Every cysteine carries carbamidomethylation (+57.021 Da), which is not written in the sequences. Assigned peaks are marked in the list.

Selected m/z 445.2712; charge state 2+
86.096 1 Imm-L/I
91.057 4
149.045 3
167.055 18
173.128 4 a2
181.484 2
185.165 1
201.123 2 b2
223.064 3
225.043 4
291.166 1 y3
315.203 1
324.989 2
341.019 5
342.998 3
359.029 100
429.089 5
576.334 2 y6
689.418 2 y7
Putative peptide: SLLTALSGK (medium)
Neutral mass: 888.528 Da

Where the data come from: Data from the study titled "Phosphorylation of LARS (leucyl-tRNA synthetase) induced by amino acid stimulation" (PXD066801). The sample originates from Homo sapiens. The protease here was trypsin. Mass spectrometer used: Orbitrap Eclipse.